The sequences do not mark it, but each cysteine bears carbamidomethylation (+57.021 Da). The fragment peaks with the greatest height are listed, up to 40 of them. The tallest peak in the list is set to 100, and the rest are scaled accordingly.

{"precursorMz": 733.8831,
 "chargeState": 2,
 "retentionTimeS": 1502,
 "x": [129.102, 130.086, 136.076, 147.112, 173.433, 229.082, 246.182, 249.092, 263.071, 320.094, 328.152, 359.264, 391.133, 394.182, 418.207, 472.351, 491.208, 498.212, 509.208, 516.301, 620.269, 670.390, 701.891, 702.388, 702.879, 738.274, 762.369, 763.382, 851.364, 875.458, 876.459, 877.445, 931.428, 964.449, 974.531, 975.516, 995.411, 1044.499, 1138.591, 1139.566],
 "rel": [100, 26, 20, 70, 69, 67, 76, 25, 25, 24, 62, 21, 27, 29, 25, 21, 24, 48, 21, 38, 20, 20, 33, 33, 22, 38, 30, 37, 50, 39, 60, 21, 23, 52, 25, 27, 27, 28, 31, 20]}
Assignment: M(ox)TKQDLM(ox)DIIVK
Posterior probability: 99%
Close rivals: nothing close
Modified residues: oxidation on M1 and oxidation on M7 | Molecular formula: C62H111N15O21S2 | Monoisotopic mass: 1465.7520 Da | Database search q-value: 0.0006 | Species: Fusobacterium nucleatum | Observed mass: 1465.752 Da
Peaks accounted for: 129.102 -> y1-H2O; 130.086 -> y1-NH3; 147.112 -> y1; 246.182 -> y2; 249.092 -> b2; 359.264 -> y3; 472.351 -> y4; 498.212 -> b8(2+); 620.269 -> b5; 995.411 -> b8; 1044.499 -> b9-CH4SO

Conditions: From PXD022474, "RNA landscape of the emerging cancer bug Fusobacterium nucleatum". Material from Fusobacterium nucleatum subsp. nucleatum ATCC 23726 was analysed. The study maps the RNA landscape of Fusobacterium nucleatum and tests the regulatory sRNA FoxI by proteomics. Total protein or outer membrane fractions were analysed from bacteria carrying an empty vector, a FoxI overexpression plasmid, or a plasmid expressing the mutant FoxI-3C, with a gel region of interest analysed. The sample: strain: ATCC 23726. Proteolytic enzyme: trypsin. Instrument: Orbitrap Fusion, HCD.